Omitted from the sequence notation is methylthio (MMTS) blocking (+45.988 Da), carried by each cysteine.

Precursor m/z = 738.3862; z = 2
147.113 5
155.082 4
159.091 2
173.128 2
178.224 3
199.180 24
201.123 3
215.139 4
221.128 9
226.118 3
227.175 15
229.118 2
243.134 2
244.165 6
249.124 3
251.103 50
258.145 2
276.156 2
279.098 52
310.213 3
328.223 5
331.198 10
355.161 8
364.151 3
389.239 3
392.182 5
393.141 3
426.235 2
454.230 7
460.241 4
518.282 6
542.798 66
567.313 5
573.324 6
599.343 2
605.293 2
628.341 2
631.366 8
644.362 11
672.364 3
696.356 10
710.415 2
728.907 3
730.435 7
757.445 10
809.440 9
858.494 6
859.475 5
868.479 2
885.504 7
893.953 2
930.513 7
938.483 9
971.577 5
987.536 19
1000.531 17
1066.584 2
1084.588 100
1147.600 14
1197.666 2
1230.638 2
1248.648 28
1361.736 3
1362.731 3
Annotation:
147.113  y1+
276.156  y2+
389.239  y3+
518.282  y4+
631.366  y5+
730.435  y6+
859.475  y7+
930.513  y8+
987.536  y9+
1084.588  y10+
542.798  y10++
1197.666  y11+
599.343  y11++
279.098  b2+
392.182  b3+
258.145  y2-H2O+
1066.584  y10-H2O+
672.364  y12-NH3++
251.103  a2+
155.082  internal-PG
201.123  internal-EV-CO
215.139  internal-LE-CO
226.118  internal-PGA
229.118  internal-EV
243.134  internal-LE
355.161  internal-PGAE
454.230  internal-PGAEV
567.313  internal-PGAEVL
First choice: DYIPGAEVLELEK [confident]
PTMs: none | Chemical formula: C67H106N14O23 | Calculated monoisotopic mass: 1474.7555 Da | Share of listed intensity explained: 61% | Bonds covered: 11 of 12 | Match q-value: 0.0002 | Protein match: Protein SDA1 homolog (Sdad1, Q80UZ2) | Measured neutral mass: 1474.758 Da | Residues the ladder does not order: D1-Y2

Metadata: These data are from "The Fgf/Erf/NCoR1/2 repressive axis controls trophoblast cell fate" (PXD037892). Species sampled: Mus musculus. Sample details: strain: TSGFP trophoblast stem cell line; material: trophoblast stem cells; genotype: Tbl1x-3xFlag overexpression; treatment: PD0325901; dose: 3 µM; extract: anti-FLAG co-immunoprecipitation of nuclear extract, on-bead digest; method: Orbitrap Fusion Lumos. The proteins were cleaved with trypsin. Ions fragmented via HCD.